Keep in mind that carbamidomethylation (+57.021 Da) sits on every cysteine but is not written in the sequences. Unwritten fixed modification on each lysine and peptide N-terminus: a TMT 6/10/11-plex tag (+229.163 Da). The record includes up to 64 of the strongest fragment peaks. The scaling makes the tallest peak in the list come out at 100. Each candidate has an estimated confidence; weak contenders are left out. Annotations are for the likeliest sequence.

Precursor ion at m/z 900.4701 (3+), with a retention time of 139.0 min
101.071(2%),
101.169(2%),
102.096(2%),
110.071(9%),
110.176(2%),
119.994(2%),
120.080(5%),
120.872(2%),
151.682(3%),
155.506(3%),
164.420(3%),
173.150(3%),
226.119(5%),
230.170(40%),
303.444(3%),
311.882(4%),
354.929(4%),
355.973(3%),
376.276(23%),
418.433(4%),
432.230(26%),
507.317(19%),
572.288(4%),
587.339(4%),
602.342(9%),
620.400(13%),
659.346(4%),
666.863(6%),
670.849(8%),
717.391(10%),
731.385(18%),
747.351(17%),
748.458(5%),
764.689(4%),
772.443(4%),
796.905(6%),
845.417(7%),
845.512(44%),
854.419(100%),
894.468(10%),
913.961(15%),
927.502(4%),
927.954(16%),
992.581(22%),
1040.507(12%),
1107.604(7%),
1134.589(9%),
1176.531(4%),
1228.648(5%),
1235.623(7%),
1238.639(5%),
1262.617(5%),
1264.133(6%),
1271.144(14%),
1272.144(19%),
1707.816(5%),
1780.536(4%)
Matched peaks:
376.276: y1 +K
507.317: y2 +M
620.400: y3 +L
748.458: y4 +Q
845.512: y5 +P
992.581: y6 +F
1107.604: y7 +D
1238.639: y8 +M
927.502: y11^2 +KEE
1134.589: y14^2 +WEV
432.230: b2 +SD
747.351: b4 +WE
602.342: b6^2 +VK
666.863: b7^2 +E
731.385: b8^2 +E
796.905: b9^2 +M
1707.816: b10 +D
854.419: b10^2
927.954: b11^2 +F
1040.507: b13^2 +PQ
845.417: b10-H2O^2
894.468: precursor-H2O^3
226.119: int PQ
101.071: Imm-Q
120.080: Imm-F
230.170: whole tag
Putative IDs:
#1 SDWEVKEEMDFPQLMK 99%
Modified residues: only the fixed ones | Molecular formula: C113[13C]12H194N23[15N]3O35S2 | Monoisotopic mass: 2698.3955 Da | Precursor mass error: -2.6 ppm | Share of listed intensity explained: 72% | Backbone bonds with an ion: 13 of 15 | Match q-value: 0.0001 | Organism: Felis catus | Observed mass: 2698.388 Da | Residues whose order the peaks leave open: S1-D2, W3-E4

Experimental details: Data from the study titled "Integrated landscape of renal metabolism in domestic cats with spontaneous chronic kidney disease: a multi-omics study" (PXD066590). In terms of species, the sample is from Felis catus. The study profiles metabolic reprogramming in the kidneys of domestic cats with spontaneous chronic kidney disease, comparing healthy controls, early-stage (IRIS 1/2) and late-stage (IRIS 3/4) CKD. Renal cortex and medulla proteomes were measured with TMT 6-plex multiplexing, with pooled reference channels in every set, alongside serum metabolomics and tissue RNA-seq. Sample conditions: material: kidney medulla. Proteins were cut into peptides with trypsin. For these measurements the instrument was Orbitrap Fusion Lumos.